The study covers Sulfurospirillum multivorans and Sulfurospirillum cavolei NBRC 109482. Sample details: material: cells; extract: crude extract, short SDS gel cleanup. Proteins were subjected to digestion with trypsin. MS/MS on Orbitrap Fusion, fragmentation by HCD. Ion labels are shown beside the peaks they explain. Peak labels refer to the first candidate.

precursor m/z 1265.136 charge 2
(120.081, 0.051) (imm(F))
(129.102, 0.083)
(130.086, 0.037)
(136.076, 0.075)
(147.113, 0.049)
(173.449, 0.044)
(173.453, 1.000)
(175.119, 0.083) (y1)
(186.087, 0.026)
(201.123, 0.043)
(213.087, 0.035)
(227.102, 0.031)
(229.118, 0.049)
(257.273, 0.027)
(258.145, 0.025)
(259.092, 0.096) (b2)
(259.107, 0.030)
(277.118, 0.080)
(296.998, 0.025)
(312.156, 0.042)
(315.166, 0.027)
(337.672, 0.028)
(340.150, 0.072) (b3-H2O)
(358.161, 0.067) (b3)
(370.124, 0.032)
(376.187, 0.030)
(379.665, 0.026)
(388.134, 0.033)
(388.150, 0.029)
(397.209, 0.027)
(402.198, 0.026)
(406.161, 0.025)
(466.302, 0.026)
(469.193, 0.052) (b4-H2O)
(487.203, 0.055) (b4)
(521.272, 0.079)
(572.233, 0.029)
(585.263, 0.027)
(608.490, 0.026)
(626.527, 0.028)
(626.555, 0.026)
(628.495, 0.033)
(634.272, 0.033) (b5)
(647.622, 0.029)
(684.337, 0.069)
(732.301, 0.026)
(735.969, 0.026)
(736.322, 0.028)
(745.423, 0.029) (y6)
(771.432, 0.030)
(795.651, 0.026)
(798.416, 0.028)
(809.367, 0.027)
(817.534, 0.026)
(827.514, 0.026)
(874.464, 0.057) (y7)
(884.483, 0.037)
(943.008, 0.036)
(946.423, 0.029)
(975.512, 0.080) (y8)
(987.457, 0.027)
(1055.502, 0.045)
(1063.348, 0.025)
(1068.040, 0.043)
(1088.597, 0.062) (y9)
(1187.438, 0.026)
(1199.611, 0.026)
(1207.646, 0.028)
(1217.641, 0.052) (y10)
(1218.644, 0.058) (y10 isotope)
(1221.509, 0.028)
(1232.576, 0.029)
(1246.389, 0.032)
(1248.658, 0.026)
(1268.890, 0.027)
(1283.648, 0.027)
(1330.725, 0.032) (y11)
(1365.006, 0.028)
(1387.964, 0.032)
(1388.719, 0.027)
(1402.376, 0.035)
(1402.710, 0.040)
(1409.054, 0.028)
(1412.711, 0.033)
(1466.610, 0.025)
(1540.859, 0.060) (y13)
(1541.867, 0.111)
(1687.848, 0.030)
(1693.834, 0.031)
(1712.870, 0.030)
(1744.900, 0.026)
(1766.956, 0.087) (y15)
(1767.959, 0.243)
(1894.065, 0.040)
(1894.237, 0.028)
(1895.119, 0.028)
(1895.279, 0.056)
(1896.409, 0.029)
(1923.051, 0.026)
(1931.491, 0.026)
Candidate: EEVEFEPEPLLEITEEINTIR
Match probability: 0.99
Mods: none
Molecular formula: C112H177N25O41
Monoisotopic mass: 2528.2534 Da
Intensity explained: 20%
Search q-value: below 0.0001
Taxon: Sulfurospirillum multivorans
Precursor neutral mass: 2528.257 Da
Stretches of unproven order: P7-E8, P9-L10, E16-I20